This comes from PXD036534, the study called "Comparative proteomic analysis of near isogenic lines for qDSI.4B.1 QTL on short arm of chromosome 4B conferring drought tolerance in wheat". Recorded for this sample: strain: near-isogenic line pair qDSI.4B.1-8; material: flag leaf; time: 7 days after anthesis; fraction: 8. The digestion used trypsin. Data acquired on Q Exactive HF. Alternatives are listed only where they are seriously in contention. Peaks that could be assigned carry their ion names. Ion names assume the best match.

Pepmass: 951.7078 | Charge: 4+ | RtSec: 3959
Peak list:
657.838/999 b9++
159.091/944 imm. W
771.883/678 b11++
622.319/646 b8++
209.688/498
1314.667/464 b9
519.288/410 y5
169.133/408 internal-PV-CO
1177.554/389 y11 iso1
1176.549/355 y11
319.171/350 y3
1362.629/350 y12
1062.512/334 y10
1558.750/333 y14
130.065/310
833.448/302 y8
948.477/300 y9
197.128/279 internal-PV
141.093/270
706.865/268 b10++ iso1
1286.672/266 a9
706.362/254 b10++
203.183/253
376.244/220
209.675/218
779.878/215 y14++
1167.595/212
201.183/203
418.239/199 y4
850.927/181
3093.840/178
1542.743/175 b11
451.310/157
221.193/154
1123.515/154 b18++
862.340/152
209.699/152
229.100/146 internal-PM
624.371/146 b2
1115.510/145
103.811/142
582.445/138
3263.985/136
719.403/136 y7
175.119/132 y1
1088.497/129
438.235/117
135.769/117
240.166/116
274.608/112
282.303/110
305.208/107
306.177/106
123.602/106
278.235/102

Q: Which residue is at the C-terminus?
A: Arginine [R].

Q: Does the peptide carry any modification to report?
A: Yes; an iTRAQ 8-plex tag on the N-terminus.

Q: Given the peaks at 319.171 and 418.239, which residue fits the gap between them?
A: The gap is 99.068, which matches valine (V), residue mass 99.068.

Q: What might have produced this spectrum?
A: {"(+304.21)-YRPSSSFNAPMWSTNSGAPVWNNDNSLTVGSR": "almost certain, 99%"}

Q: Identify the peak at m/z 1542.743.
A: At m/z 1542.743 the ion is b11, which denotes the first 11 residues (YRPSSSFNAPM), charge 1+.

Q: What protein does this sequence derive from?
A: Catalase-1 (CAT1, Q43206), residues 6 to 37; number of other genes with the same peptide: 4.